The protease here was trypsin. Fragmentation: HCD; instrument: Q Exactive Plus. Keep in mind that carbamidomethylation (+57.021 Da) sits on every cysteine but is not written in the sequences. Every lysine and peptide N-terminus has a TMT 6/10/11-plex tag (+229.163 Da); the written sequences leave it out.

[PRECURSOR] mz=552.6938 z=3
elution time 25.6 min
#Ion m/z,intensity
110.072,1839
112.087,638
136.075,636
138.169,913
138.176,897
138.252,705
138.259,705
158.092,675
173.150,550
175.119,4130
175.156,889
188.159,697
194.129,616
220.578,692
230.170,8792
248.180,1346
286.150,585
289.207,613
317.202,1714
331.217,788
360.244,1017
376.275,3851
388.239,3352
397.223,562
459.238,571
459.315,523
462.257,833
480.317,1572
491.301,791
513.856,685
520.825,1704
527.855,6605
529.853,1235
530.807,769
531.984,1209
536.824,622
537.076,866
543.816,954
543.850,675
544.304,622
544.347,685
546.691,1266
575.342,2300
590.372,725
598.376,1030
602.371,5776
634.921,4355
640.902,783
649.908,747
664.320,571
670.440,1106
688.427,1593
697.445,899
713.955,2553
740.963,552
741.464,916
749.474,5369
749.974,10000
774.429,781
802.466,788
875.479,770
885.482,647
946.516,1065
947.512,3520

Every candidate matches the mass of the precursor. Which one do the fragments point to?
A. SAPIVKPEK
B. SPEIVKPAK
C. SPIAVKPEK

Option A. Matched b and y ions per candidate: 12 for A, 4 for B and 10 for C.

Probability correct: 0.99
Fragment annotation: tag ion 230.170; a1 289.207; b1 317.202; a2 360.244; y1 376.275; b2 388.239; y4(2+) 480.317; b6(2+) 527.855; y5(2+) 529.853; precursor-18(3+) 546.691; b4 598.376; y3 602.371; y7(2+) 634.921; b8(2+) 640.902; y8(2+) 670.440; b5 697.445